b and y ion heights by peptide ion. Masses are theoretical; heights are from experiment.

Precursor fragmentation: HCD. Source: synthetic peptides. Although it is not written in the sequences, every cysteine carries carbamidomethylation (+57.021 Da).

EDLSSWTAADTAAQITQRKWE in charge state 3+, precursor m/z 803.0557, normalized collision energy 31
148.060 | 4 y1; 245.077 | 84 b2; 334.140 | 9 y2; 358.161 | 21 b3; 445.193 | 8 b4;
462.235 | 4 y3; 480.767 | 1 y7^2; 532.225 | 4 b5; 544.796 | 2 y8^2; 580.315 | 4 y9^2;
615.833 | 5 y10^2; 618.336 | 9 y4; 666.357 | 19 y11^2; 723.870 | 13 y12^2; 746.394 | 9 y5;
759.389 | 34 y13^2; 794.908 | 61 y14^2; 845.431 | 100 y15^2; 847.442 | 32 y6; 938.471 | 50 y16^2;
960.526 | 16 y7; 973.466 | 8 b18^2; 981.987 | 40 y17^2; 1025.503 | 38 y18^2; 1082.045 | 8 y19^2;
1088.585 | 16 y8; 1139.559 | 1 y20^2; 1159.622 | 17 y9; 1230.659 | 10 y10; 1331.707 | 10 y11;
1446.734 | 8 y12; 1517.771 | 5 y13; 1588.808 | 4 y14; 1689.855 | 1 y15

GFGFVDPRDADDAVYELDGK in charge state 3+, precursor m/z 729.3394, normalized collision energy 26
204.134 | 5 y2; 205.097 | 14 b2; 262.119 | 13 b3; 319.161 | 3 y3; 362.679 | 2 y6^2;
409.187 | 5 b4; 432.245 | 2 y4; 508.255 | 2 b5; 561.288 | 3 y5; 623.282 | 2 b6;
682.299 | 3 b13^2; 724.351 | 15 y6; 782.368 | 100 y14^2; 823.420 | 5 y7; 839.881 | 10 y15^2;
889.416 | 25 y16^2; 894.457 | 3 y8; 962.950 | 10 y17^2; 991.463 | 62 b9; 991.942 | 59 b18^2;
1009.484 | 3 y9; 1363.591 | 1 b13

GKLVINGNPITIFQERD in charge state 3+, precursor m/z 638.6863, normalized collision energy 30
134.045 | 9 y1; 186.124 | 11 b2; 290.146 | 5 y2; 299.208 | 4 b3; 347.661 | 5 y5^2;
398.276 | 8 b4; 398.737 | 5 b8^2; 404.203 | 2 y6^2; 419.188 | 9 y3; 447.264 | 4 b9^2;
511.360 | 7 b5; 547.247 | 19 y4; 554.330 | 3 b11^2; 559.796 | 6 y9^2; 694.315 | 50 y5;
796.468 | 39 b8; 807.400 | 30 y6; 908.447 | 100 y7; 1021.531 | 3 y8; 1107.652 | 3 b11;
1118.584 | 4 y9